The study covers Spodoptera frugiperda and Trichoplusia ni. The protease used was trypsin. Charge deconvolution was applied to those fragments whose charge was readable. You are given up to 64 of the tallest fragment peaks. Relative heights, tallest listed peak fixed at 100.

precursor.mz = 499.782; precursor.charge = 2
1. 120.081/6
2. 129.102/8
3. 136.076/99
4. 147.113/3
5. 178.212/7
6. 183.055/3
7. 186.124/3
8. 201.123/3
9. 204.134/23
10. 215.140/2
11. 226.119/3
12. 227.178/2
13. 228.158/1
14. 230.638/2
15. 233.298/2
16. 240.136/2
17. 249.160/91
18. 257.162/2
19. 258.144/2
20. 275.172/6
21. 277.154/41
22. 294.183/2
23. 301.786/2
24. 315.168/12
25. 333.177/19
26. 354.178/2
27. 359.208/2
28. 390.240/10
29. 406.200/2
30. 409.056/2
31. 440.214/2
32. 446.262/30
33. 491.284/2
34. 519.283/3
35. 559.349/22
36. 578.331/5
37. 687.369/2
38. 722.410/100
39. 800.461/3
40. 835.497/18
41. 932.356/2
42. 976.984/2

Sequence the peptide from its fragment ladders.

Precursor m/z = 499.782, charge = 2+, neutral mass = 997.549 Da.

y ladder (C-terminus first), start = water + proton (19.018):
y1 147.113: +128.095 = K
y2 204.134: +57.021 = G
y3 333.177: +129.043 = E
y4 446.262: +113.085 = L/I
y5 559.349: +113.087 = L/I
y6 722.410: +163.061 = Y
y7 835.497: +113.087 = L/I
From: last y ion; to: whole peptide (MH+); difference: 163.06 = Y

Series: b; read from: N-terminus; start: a proton (1.007):
b2 277.154: +276.147 = a gap, perhaps L/I + Y
b3 440.214: +163.060 = Y

The peptide that matches is YLYLLEGK, with a calculated mass of 997.548 Da. The ladders do not distinguish L from I.

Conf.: confident, 99%
Identified fragments: 147.113 y1; 204.134 y2; 333.177 y3; 446.262 y4; 559.349 y5; 722.410 y6; 835.497 y7; 277.154 b2; 440.214 b3; 129.102 y1-18; 186.124 y2-18; 315.168 y3-18; 249.160 a2; 227.178 internal-LL; 390.240 internal-LYL; 519.283 internal-YLLE; 136.076 imm Y